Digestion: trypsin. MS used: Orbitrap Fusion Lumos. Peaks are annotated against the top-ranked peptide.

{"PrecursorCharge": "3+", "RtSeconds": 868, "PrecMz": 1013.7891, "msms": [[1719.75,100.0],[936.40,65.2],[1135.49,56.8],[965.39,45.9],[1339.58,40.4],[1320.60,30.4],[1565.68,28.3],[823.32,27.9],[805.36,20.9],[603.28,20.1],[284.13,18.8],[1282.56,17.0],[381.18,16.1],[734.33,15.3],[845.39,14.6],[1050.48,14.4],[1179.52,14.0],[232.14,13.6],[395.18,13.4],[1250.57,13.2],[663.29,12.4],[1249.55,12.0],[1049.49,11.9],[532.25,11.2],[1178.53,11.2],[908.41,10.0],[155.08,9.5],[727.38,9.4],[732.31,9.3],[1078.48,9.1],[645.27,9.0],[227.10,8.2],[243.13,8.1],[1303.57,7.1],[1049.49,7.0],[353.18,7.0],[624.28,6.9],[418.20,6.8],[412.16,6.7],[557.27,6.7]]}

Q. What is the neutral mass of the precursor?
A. Take the m/z, subtract 1.00728, multiply what remains by 3, and you get 3038.345 Da.

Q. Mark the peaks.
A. 232.14: y(2) +GR | 418.20: y(4) +GE | 532.25: y(5) +N | 603.28: y(6) +A | 734.33: y(7) +M | 805.36: y(8) +A | 965.39: y(9) +C(cam) | 1078.48: y(10) +L | 1135.49: y(11) +G | 1282.56: y(12) +F | 1339.58: y(13) +G | 1565.68: y(15) +PE | 1719.75: y(17) +PG | 663.29: b(5) | 823.32: b(6) +C(cam) | 412.16: b(6)^2+ | 936.40: b(7) +L | 1049.49: b(8) +L | 1178.53: b(9) +E | 1249.55: b(10) +A | 1320.60: b(11) +A | 395.18: b(3)-H2O | 645.27: b(5)-H2O | 1303.57: b(11)-NH3 | 908.41: a(7) | 155.08: int. PG | 227.10: int. PE | 243.13: int. LE | 381.18: int. PGPE

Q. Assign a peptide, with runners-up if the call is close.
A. HFQSYC(cam)LLEAAPGPEGFGLC(cam)AMANGEGR
How sure: 0.99

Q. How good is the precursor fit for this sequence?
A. That is an error of -0.6 ppm, since the calculated m/z is 1013.7897.

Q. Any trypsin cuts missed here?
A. No, none.

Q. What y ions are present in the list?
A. y2, y4, y5, y6, y7, y8, y9, y10, y11, y12, y13, y15 and y17.

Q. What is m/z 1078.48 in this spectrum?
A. Peak at m/z 1078.48, assigned y(10): the last 10 residues (LCAMANGEGR), charge 1+.